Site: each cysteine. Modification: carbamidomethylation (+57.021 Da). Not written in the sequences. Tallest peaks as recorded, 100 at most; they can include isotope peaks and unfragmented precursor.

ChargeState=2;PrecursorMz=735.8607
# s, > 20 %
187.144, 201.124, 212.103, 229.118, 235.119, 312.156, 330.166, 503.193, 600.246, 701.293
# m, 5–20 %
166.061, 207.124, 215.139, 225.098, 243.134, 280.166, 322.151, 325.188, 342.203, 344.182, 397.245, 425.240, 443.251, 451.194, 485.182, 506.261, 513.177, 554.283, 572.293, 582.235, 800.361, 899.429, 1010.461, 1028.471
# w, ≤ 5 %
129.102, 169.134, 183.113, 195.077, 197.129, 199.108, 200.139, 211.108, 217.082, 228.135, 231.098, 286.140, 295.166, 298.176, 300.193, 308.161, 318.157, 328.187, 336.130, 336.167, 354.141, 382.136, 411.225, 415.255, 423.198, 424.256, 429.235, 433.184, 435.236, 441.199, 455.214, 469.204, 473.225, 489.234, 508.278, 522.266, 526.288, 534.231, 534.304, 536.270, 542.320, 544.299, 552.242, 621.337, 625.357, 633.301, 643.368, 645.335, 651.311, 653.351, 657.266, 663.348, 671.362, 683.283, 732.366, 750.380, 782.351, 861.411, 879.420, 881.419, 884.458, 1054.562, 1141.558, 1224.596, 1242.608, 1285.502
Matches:
  VETLEVVTPHSEM [99%]
Mods: none
Formula: C63H103N15O23S
Matched intensity: 80%
Bonds covered: 8 of 12
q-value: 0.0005
From protein: Probable rRNA-processing protein EBP2 homolog (C18A3.3, Q09958)
Residues: 106-118
Measured neutral mass: 1469.707 Da
Order taken from the database: V1-E2, H10-M13
Annotated peaks:
  503.193 y4
  600.246 y5
  701.293 y6
  800.361 y7
  899.429 y8
  1028.471 y9
  1141.558 y10
  1242.608 y11
  229.118 b2
  330.166 b3
  443.251 b4
  572.293 b5
  671.362 b6
  485.182 y4-H2O
  582.235 y5-H2O
  683.283 y6-H2O
  782.351 y7-H2O
  881.419 y8-H2O
  1010.461 y9-H2O
  1224.596 y11-H2O
  211.108 b2-H2O
  312.156 b3-H2O
  425.240 b4-H2O
  554.283 b5-H2O
  653.351 b6-H2O
  544.299 b10-H2O 2+
  201.124 a2
  415.255 a4
  643.368 a6
  187.144 internal-TL-CO
  197.129 internal-TL-H2O
  199.108 internal-TP
  207.124 internal-PH-CO
  215.139 internal-TL
  217.082 internal-SE
  225.098 internal-HS
  231.098 internal-ET
  235.119 internal-PH
  243.134 internal-LE
  280.166 internal-VTP-H2O
  298.176 internal-VTP
  300.193 internal-VVT
  318.157 internal-TPH-H2O
  322.151 internal-PHS
  328.187 internal-EVV
  336.130 internal-HSE-H2O
  336.167 internal-TPH
  342.203 internal-LEV
  344.182 internal-ETL
  354.141 internal-HSE
  397.245 internal-VVTP
  423.198 internal-TPHS
  429.235 internal-EVVT
  435.236 internal-VTPH
  451.194 internal-PHSE
  473.225 internal-ETLE

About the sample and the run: Source organism: Caenorhabditis elegans. Recorded for this sample: strain: syp-4::ha(ie29); gfp::cosa-1(meIs8); genotype: HA-tagged SYP-4, GFP-tagged COSA-1; material: meiotic nuclei from germline; time: young adult (48 hours after L1); medium: peptone-enriched nematode growth medium with E. coli OP50; treatment: bait: anti-HA antibody (SYP-4::HA); extract: anti-HA immunoprecipitation, in-gel digestion. enzyme=chymotrypsin.